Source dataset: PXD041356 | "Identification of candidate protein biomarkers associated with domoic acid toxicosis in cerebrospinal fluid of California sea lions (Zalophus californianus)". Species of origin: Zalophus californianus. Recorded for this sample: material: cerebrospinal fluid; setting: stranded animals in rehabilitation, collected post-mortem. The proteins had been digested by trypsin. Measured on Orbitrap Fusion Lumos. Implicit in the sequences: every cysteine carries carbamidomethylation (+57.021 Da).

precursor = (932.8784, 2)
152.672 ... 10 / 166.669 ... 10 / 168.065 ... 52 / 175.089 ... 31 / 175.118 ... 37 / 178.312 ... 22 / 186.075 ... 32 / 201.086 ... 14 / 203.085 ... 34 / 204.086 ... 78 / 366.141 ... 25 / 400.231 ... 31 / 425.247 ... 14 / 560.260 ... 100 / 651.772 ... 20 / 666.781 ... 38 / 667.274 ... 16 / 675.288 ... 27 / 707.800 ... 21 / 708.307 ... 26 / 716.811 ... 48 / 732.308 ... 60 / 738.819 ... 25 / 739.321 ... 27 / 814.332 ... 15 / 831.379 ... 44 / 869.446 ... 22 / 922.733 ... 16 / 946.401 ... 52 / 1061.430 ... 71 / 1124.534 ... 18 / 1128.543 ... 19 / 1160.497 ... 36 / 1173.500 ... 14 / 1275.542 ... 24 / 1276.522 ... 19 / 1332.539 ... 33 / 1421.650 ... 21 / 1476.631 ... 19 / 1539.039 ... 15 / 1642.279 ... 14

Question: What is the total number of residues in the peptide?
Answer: Residues: 19.

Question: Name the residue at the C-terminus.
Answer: Arginine (R).

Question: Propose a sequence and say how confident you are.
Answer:
1. MAEGGSGDVDDVGDCPGAR [firm, 99%]

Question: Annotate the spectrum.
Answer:
  175.089 a2+
  175.118 y1+
  201.086 int AE
  203.085 b2+
  400.231 y4+
  560.260 y5+
  666.781 y13++
  675.288 y6+
  732.308 y7+
  831.379 y8+
  946.401 y9+
  1061.430 y10+
  1160.497 y11+
  1275.542 y12+
  1332.539 y13+

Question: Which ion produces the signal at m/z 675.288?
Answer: m/z 675.288 corresponds to y6+, i.e. the last 6 residues (DCPGAR), charge 1+.

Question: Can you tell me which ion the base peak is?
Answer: The m/z 560.260 peak is y5+, meaning the last 5 residues (CPGAR), charge 1+.